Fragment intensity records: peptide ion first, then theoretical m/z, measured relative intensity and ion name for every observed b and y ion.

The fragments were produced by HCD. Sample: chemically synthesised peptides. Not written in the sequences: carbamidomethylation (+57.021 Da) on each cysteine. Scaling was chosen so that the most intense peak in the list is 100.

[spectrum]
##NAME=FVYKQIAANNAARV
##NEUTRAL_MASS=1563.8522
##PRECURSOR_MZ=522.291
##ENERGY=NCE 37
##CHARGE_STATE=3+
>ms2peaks
118.0863 : 4 = y1
247.1441 : 85 = b2
274.1874 : 21 = y2
322.6774 : 2 = y6²⁺
333.6841 : 4 = b5²⁺
345.2245 : 80 = y3
390.2262 : 2 = b6²⁺
410.2074 : 12 = b3
416.2616 : 89 = y4
425.7447 : 2 = b7²⁺
514.2858 : 5 = y10²⁺
530.3045 : 91 = y5
538.3024 : 18 = b4
578.3333 : 9 = y11²⁺
644.3475 : 98 = y6
659.8649 : 4 = y12²⁺
666.3610 : 62 = b5
715.3846 : 100 = y7
779.4450 : 26 = b6
786.4217 : 62 = y8
850.4822 : 11 = b7
899.5057 : 32 = y9
921.5193 : 5 = b8
1027.5643 : 36 = y10
1035.5621 : 2 = b9

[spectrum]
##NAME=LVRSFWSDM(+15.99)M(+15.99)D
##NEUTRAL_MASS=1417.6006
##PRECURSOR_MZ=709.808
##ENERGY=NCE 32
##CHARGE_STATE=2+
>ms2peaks
134.0448 : 6 = y1
213.1598 : 9 = b2
281.0802 : 65 = y2
369.2609 : 26 = b3
395.2239 : 7 = b6²⁺
428.1156 : 34 = y3
456.2929 : 10 = b4
496.2534 : 19 = b8²⁺
543.1425 : 10 = y4
569.7711 : 9 = b9²⁺
603.3613 : 39 = b5
630.1746 : 11 = y5
789.4406 : 80 = b6
816.2538 : 8 = y6
876.4727 : 31 = b7
991.4996 : 100 = b8
1138.5350 : 28 = b9

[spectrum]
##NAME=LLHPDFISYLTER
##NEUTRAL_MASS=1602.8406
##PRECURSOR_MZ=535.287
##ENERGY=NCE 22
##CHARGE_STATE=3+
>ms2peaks
175.1190 : 4 = y1
203.1082 : 2 = y3²⁺
227.1754 : 1 = b2
259.6503 : 14 = y4²⁺
288.6606 : 1 = b5²⁺
304.1616 : 10 = y2
341.1819 : 23 = y5²⁺
362.1949 : 5 = b6²⁺
364.2343 : 9 = b3
384.6980 : 24 = y6²⁺
405.2092 : 92 = y3
418.7369 : 13 = b7²⁺
441.2400 : 2 = y7²⁺
462.2529 : 26 = b8²⁺
518.2933 : 100 = y4
543.7845 : 9 = b9²⁺
576.3140 : 3 = b5
600.3266 : 6 = b10²⁺
620.8140 : 2 = y10²⁺
650.8505 : 2 = b11²⁺
681.3566 : 50 = y5
689.3435 : 2 = y11²⁺
723.3824 : 74 = b6
745.8856 : 1 = y12²⁺
768.3887 : 82 = y6
836.4665 : 37 = b7
881.4727 : 1 = y7
923.4985 : 25 = b8
1086.5619 : 18 = b9
1199.6459 : 1 = b10